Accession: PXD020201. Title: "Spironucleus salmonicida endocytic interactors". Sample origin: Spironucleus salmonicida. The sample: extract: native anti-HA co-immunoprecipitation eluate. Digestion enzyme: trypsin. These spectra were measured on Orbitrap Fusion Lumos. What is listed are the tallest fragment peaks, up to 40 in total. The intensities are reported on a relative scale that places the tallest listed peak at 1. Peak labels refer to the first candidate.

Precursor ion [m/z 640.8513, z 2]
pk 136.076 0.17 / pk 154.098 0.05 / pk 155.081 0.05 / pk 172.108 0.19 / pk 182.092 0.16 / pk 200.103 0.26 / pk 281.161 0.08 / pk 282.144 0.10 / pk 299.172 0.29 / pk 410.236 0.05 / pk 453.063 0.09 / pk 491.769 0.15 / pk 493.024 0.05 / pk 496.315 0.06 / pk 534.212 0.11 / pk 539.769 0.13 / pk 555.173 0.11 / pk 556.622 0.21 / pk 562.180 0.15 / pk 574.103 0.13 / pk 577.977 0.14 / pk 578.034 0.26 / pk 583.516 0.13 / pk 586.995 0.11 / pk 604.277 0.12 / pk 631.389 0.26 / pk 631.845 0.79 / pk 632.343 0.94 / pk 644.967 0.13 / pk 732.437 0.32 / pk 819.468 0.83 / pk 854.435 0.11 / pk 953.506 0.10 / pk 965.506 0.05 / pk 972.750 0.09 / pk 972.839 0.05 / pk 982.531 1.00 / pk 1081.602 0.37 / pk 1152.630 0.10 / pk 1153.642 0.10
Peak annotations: 136.08 [immonium Y], 172.11 [a2], 182.09 [b2-H2O], 200.10 [b2], 281.16 [b3-H2O], 282.14 [b3-NH3], 299.17 [b3], 410.24 [y7²⁺], 491.77 [y8²⁺], 631.39 [y5], 631.85 [precursor-H2O²⁺], 632.34 [precursor-NH3²⁺], 732.44 [y6], 819.47 [y7], 965.51 [y8-NH3], 982.53 [y8], 1081.60 [y9], 1152.63 [y10], 1153.64 [y10+i]
Possible sequences:
* QAVYSTTVRQK: near certain
Mods: none | Calculated mass: 1279.6884 Da | Precursor error: -0.3 ppm | From protein: Kinase (SS50377_18486, V6LCH9) | Residues: 807-817 | Species: Spironucleus salmonicida | Measured neutral mass: 1279.688 Da